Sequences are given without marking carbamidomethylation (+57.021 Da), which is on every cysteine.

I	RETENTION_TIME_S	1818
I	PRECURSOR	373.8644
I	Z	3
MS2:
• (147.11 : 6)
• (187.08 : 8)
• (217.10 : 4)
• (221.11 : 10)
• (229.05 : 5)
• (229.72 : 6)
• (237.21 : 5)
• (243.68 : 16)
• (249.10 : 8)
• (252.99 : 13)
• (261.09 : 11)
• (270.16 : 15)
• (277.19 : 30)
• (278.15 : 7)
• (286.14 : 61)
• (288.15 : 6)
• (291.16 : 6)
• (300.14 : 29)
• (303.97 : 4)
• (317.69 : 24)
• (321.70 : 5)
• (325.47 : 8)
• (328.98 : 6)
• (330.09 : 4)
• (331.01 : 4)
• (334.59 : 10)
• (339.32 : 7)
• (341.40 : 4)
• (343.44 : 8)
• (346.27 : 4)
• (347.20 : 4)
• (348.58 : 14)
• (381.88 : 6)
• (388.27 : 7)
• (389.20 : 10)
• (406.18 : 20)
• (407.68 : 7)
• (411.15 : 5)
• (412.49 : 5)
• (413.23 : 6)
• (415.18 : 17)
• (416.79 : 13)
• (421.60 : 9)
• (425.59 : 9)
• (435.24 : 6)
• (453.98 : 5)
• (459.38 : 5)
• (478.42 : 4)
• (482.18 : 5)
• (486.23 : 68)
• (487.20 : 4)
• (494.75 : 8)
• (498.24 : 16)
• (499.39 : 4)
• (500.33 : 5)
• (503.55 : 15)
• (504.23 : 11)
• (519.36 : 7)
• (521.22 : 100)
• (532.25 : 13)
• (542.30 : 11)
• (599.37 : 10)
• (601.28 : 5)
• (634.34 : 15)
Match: LRSELDQMK [99%]
Modified residues: none; Formula: C46H82N14O16S; Calculated monoisotopic mass: 1118.5754 Da; Error: -3.6 ppm; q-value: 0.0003; Order not fixed by the main ion series: L1-R2, S3-E4
Marked peaks: {"y4": 521.22, "b4": 486.23, "b5 2+": 300.14, "y5 2+": 317.69, "y3": 406.18, "b4 2+": 243.68, "y5": 634.34, "b2": 270.16, "y7-H2O 2+": 416.79, "y4 2+ or y2-NH3": 261.09, "y8 2+ or y4-NH3": 504.23, "b5": 599.37, "y3-NH3": 389.20, "y7 2+": 425.59, "b7 2+": 421.60, "y8-H2O 2+": 494.75, "y1": 147.11}

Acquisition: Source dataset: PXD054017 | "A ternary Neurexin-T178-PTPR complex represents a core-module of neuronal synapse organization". Species in the dataset: Mus musculus and Rattus norvegicus. Recorded for this sample: material: brain membrane fraction; treatment: affinity purification with anti-PTPRS; method: Orbitrap Elite, CID top10. Protein digestion was performed with trypsin. The method of fragmentation was CID. The fragment scans are low resolution (about ±0.5 m/z).